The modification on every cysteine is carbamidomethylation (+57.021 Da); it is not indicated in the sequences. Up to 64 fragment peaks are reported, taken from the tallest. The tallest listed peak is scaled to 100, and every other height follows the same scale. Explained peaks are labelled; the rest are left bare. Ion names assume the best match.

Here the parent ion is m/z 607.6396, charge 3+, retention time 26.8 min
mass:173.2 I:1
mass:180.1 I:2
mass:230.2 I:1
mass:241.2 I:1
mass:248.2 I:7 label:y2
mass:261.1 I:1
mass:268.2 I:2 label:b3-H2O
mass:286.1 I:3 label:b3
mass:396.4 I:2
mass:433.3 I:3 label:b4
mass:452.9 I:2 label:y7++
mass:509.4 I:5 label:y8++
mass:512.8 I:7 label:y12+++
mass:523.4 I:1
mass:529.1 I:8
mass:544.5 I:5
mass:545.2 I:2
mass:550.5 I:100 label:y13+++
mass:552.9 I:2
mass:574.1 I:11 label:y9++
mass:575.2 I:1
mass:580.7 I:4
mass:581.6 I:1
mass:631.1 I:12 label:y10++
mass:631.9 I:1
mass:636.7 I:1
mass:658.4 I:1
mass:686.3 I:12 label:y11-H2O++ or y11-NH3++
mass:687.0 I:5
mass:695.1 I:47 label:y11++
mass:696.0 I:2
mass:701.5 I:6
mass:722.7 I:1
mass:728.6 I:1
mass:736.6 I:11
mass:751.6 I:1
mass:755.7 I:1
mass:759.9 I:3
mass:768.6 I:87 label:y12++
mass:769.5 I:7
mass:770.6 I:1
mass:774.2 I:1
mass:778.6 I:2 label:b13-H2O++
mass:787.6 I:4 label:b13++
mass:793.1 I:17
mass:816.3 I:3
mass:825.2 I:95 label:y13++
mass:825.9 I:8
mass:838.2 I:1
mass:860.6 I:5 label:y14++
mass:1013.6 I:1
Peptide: TALM(+15.99)QNELIREEETK
Estimated confidence: high
Mods: oxidation on M4
Elemental formula: C75H129N21O29S
Precursor mass error: -0.9 ppm
Bonds covered: 9 of 14
Protein match: DUF1302 domain-containing protein (MXAN_2659, Q1D8Z5)
Precursor neutral mass: 1819.897 Da
Order taken from the database: I9-E13, T14-K15

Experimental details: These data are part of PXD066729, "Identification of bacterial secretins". The study identifies the proteins forming slime-secreting nozzle structures in gliding myxobacteria and cyanobacteria. Nozzle-enriched fractions from cell envelopes of Myxococcus xanthus and several filamentous cyanobacteria were purified by density gradients and analysed by mass spectrometry to identify PilQ/GspD family secretins. Cell envelopes isolated by mechanical breakage and differential centrifugation, Triton X-100 autolysis, ultracentrifugation, CsCl and sucrose gradients; nozzle-enriched fractions or SDS-PAGE bands trypsin-digested; label-free LC-MS/MS on Orbitrap Elite. The enzyme used for digestion was trypsin. The mass spectrometer used was LTQ Orbitrap Elite, with CID as the fragmentation method. MS2 resolution: low (0.5 m/z tolerance).